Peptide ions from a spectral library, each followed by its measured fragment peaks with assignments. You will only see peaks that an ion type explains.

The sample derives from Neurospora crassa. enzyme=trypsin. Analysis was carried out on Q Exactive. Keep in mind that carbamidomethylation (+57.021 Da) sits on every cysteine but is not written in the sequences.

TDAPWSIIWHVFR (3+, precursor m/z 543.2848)
{110.072, 12} [immonium H]
{112.087, 4} [immonium R-NH3]
{120.081, 12} [immonium F]
{141.103, 13} [internal-AP-CO]
{158.093, 4} [y1-NH3]
{159.092, 54} [immonium W]
{169.097, 8} [internal-AP]
{173.129, 17} [internal-SI-CO]
{175.120, 17} [y1]
{189.088, 39} [a2]
{199.072, 2} [b2-H2O]
{201.124, 10} [internal-SI]
{209.140, 4} [internal-HV-CO]
{217.083, 100} [b2]
{237.135, 5} [internal-HV]
{256.109, 5} [internal-WS-H2O]
{256.145, 36} [internal-PW-CO]
{270.108, 5} [b3-H2O]
{274.119, 7} [internal-WS]
{279.662, 6} [y4²⁺]
{284.141, 29} [internal-PW]
{288.120, 8} [b3]
{314.207, 3} [internal-SII]
{322.189, 14} [y2]
{324.146, 7} [internal-WH]
{353.162, 12} [internal-PWS-H2O]
{355.177, 2} [internal-APW]
{364.189, 3} [y5-NH3²⁺]
{369.193, 10} [internal-WSI-H2O]
{371.172, 15} [internal-PWS]
{372.700, 5} [y5²⁺]
{387.204, 2} [internal-WSI]
{421.257, 21} [y3]
{423.213, 6} [internal-WHV]
{429.242, 6} [y6²⁺]
{437.230, 6} [internal-IWH]
{442.210, 2} [internal-APWS]
{447.582, 6} [y10³⁺]
{484.257, 5} [internal-PWSI]
{485.785, 4} [y7²⁺]
{500.289, 1} [internal-WSII]
{529.299, 5} [y8²⁺]
{541.290, 7} [y4-NH3]
{558.317, 43} [y4]
{613.828, 5} [y9-NH3²⁺]
{622.342, 4} [y9²⁺]
{727.372, 2} [b12²⁺]
{744.395, 53} [y5]
{857.478, 42} [y6]
{970.567, 16} [y7]
{1040.568, 2} [y8-NH3]
{1057.598, 44} [y8]
{1243.688, 12} [y9]
Estimated confidence: near certain, 99%

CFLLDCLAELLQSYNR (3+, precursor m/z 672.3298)
{101.072, 12} [immonium Q]
{102.056, 25} [immonium E]
{120.082, 47} [immonium F]
{133.043, 21} [a1]
{136.076, 41} [immonium Y]
{158.094, 5} [y1-NH3]
{173.093, 6} [internal-AE-CO]
{175.119, 51} [y1]
{185.130, 4} [internal-LA]
{198.087, 3} [internal-QS-H2O]
{199.181, 16} [internal-LL-CO]
{201.087, 20} [internal-AE]
{215.139, 14} [internal-EL-CO]
{216.098, 6} [internal-QS]
{227.177, 4} [internal-LL]
{242.151, 6} [internal-LQ]
{243.134, 12} [internal-EL]
{261.161, 5} [internal-FL]
{272.136, 18} [y2-NH3]
{274.124, 14} [internal-CL]
{276.066, 5} [internal-DC]
{280.111, 33} [a2]
{289.162, 7} [y2]
{308.108, 27} [b2]
{314.172, 5} [internal-LAE]
{325.157, 6} [y5-H2O²⁺]
{345.161, 3} [internal-CLA]
{389.148, 12} [internal-LDC]
{421.192, 48} [b3]
{452.226, 26} [y3]
{534.276, 13} [b4]
{539.259, 66} [y4]
{631.288, 6} [b5-H2O]
{649.304, 39} [b5]
{650.297, 38} [y5-NH3]
{667.316, 100} [y5]
{763.370, 7} [y6-NH3]
{780.400, 75} [y6]
{809.331, 30} [b6]
{893.488, 24} [y7]
{922.415, 6} [b7]
{993.456, 5} [b8]
{1022.515, 22} [y8]
{1075.553, 5} [y9-H2O]
{1093.551, 21} [y9]
Estimated confidence: near certain, 99%

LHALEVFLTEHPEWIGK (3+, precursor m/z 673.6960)
{102.056, 6} [immonium E]
{110.072, 100} [immonium H]
{120.081, 43} [immonium F]
{129.103, 35} [y1-H2O]
{130.087, 16} [y1-NH3]
{147.113, 20} [y1]
{157.134, 21} [internal-AL-CO]
{159.092, 12} [immonium W]
{181.110, 8} [internal-HA-CO]
{185.129, 27} [internal-AL]
{186.123, 10} [y2-H2O]
{187.108, 5} [y2-NH3]
{197.129, 6} [internal-LT-H2O]
{199.108, 3} [internal-PE-CO]
{201.124, 16} [internal-EV-CO]
{204.135, 43} [y2]
{209.104, 17} [internal-HA]
{215.140, 7} [internal-LT]
{219.150, 3} [internal-VF-CO]
{223.156, 27} [a2]
{227.103, 16} [internal-PE]
{229.119, 8} [internal-EV]
{231.098, 9} [internal-TE]
{233.165, 5} [internal-FL-CO]
{243.134, 15} [internal-LE]
{247.144, 5} [internal-VF]
{251.151, 96} [b2]
{261.159, 4} [internal-FL]
{267.111, 4} [internal-EH]
{304.178, 10} [b3-H2O]
{314.172, 24} [internal-ALE]
{317.219, 11} [y3]
{322.188, 42} [b3]
{342.203, 6} [internal-LEV]
{368.157, 6} [internal-TEH]
{413.182, 24} [internal-PEW]
{413.240, 6} [internal-ALEV]
{433.731, 4} [y7²⁺]
{451.230, 7} [internal-HALE]
{503.299, 14} [y4]
{526.266, 8} [internal-PEWI]
{564.315, 6} [b5]
{632.343, 4} [y5]
{729.394, 41} [y6]
{810.452, 10} [b7]
{848.440, 7} [y7-H2O]
{866.455, 10} [y7]
{995.493, 4} [y8]
{1096.542, 8} [y9]
{1209.628, 5} [y10]
{1356.701, 5} [y11]
Estimated confidence: near certain, 99%

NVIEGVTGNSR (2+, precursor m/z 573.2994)
{102.055, 4} [immonium E]
{129.103, 24} [internal-GV-CO]
{157.097, 1} [internal-GV]
{158.093, 4} [y1-NH3]
{175.120, 14} [y1]
{183.113, 1} [internal-VT-H2O]
{185.165, 15} [internal-VI-CO]
{186.124, 100} [a2]
{201.124, 2} [internal-VT]
{213.160, 4} [internal-VI]
{214.119, 51} [b2]
{215.139, 10} [internal-IE-CO]
{240.135, 2} [internal-GVT-H2O]
{243.134, 12} [internal-IE]
{245.126, 2} [y2-NH3]
{258.144, 1} [internal-GVT]
{262.151, 2} [y2]
{273.121, 1} [internal-TGN]
{286.139, 2} [internal-EGV]
{300.156, 4} [internal-IEG]
{315.167, 7} [internal-GVTG]
{327.203, 12} [b3]
{359.165, 3} [y3-NH3]
{360.153, 1} [internal-TGNS]
{372.190, 4} [internal-VTGN]
{416.191, 2} [y4-NH3]
{433.217, 8} [y4]
{517.236, 4} [y5-NH3]
{534.264, 18} [y5]
{633.330, 5} [y6]
{690.355, 46} [y7]
{801.383, 7} [y8-H2O]
{819.397, 43} [y8]
{932.482, 48} [y9]
Estimated confidence: near certain, 99%